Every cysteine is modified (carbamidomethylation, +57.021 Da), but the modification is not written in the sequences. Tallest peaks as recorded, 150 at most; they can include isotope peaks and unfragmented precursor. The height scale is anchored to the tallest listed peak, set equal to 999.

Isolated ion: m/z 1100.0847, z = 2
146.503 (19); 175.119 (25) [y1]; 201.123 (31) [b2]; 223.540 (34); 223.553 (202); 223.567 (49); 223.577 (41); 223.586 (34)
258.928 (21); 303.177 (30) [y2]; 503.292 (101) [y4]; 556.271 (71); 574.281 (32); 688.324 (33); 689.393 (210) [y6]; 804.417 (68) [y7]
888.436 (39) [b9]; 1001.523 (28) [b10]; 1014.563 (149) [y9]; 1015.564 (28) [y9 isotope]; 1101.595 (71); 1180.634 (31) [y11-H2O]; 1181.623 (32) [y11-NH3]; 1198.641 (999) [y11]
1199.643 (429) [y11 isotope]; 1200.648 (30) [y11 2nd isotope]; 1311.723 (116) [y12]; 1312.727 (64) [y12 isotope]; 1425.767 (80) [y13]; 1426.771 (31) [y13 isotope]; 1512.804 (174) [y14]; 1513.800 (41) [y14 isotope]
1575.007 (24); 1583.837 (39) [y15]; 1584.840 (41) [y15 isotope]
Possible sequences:
#1 ISLSSQASNLPSPLDSVSIQR: 99%
Chemical formula: C93H159N27O34; Theoretical neutral mass: 2198.1543 Da; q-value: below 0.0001; Protein match: Peroxidase (KK1_001912, A0A151SLM2); Location: 143-163; Measured neutral mass: 2198.155 Da; Residues the ladder does not order: I1-S2, L3-Q6, P11-S12, P13-L14, S16-V17, S18-I19

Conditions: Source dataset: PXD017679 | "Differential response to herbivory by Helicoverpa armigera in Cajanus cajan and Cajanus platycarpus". Sampled organism(s): Cajanus cajan. Conditions of this sample: material: leaf. Proteins were digested with trypsin. The measurements were made on Q Exactive HF.